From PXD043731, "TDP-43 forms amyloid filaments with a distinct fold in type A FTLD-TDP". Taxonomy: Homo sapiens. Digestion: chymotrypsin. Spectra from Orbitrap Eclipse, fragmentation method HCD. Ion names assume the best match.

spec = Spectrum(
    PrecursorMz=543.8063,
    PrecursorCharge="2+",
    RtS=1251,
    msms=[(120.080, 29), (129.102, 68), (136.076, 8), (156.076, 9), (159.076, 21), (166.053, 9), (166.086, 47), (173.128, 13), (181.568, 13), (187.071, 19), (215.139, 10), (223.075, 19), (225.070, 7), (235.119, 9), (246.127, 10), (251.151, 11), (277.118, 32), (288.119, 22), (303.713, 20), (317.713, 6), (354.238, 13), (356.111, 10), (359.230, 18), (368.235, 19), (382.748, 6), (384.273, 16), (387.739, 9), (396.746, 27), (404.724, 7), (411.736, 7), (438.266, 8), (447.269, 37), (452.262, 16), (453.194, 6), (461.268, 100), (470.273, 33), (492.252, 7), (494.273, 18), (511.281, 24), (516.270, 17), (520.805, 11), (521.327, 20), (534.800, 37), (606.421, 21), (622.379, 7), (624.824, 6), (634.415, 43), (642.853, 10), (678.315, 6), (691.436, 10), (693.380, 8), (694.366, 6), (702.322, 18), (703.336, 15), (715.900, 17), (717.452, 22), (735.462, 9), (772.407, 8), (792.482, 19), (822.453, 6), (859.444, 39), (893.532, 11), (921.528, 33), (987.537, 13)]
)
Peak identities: [(166.086, "y1"), (453.194, "y4"), (703.336, "y6"), (859.444, "y7"), (987.537, "y8"), (494.273, "y8++"), (384.273, "b3"), (521.327, "b4"), (634.415, "b5"), (317.713, "b5++"), (735.462, "b6"), (368.235, "b6++"), (792.482, "b7"), (396.746, "b7++"), (921.528, "b8"), (461.268, "b8++"), (277.118, "y2-H2O"), (717.452, "b6-H2O"), (359.230, "b6-H2O++"), (387.739, "b7-H2O++"), (452.262, "b8-H2O++"), (606.421, "a5"), (893.532, "a8"), (534.800, "precursor-H2O++"), (159.076, "internal-TG"), (187.071, "internal-GE"), (215.139, "internal-LT"), (251.151, "internal-HL"), (288.119, "internal-TGE"), (120.080, "immonium F")]
Best candidate: VKRHLTGEF, probability 0.99
Calculated mass: 1085.5982 Da
Error: -0.1 ppm
Matched intensity: 60%
Protein: GTP-binding nuclear protein Ran (RAN, P62826)
Residues: 27-35
Precursor neutral mass: 1085.598 Da